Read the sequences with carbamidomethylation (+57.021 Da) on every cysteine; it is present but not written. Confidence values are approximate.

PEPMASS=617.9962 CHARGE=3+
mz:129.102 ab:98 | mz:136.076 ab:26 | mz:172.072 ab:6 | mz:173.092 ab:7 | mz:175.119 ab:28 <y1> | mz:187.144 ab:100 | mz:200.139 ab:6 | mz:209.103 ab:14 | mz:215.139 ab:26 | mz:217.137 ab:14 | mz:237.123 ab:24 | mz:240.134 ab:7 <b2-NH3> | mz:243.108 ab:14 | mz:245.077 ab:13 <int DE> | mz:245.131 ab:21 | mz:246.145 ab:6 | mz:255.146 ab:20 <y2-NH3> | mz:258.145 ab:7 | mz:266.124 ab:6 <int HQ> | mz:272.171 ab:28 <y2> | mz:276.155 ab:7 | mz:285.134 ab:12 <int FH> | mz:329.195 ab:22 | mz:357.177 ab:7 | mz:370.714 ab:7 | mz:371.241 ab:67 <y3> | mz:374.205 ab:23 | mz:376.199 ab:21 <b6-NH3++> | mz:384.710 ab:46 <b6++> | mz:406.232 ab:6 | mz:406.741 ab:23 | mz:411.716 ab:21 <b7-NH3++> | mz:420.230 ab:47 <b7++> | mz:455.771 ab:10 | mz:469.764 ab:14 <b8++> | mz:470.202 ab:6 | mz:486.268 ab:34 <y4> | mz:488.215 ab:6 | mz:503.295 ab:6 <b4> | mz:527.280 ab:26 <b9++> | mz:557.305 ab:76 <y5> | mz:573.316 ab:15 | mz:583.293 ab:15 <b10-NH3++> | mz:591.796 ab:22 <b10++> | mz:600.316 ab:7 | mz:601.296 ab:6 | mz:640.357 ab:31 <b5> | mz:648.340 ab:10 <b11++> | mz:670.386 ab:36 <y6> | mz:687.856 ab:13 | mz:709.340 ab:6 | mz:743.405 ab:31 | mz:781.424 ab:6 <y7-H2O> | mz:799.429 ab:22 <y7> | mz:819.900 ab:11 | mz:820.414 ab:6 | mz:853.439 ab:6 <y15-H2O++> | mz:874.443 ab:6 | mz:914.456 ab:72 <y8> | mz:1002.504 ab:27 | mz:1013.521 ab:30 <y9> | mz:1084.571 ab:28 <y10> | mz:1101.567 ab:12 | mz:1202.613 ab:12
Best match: KQVFHQAVDELADVPR, probability 99%
PTMs: none | Molecular formula: C82H130N24O25 | Theoretical neutral mass: 1850.9639 Da | Precursor error: +1.6 ppm | Matched intensity: 54% | Bonds covered: 12 of 15 | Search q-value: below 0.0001 | Protein: Organic solvent resistance transport system Ttg2D protein (CCNA_03807, A0A0H3CD94) | Position in protein: 73-88 | Organism: Caulobacter vibrioides | Residues the ladder does not order: K1-F4

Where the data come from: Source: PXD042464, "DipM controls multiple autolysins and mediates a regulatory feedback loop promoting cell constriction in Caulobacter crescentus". In terms of species, the sample is from Caulobacter vibrioides. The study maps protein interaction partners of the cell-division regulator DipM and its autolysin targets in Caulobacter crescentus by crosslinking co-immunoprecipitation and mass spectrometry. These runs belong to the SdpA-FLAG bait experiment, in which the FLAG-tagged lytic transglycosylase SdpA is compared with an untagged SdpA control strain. Recorded for this sample: strain: NA1000 derivative; material: cells; extract: anti-FLAG co-immunoprecipitation after formaldehyde crosslinking. Proteins were subjected to digestion with trypsin. Run on Q Exactive Plus, fragmented with HCD.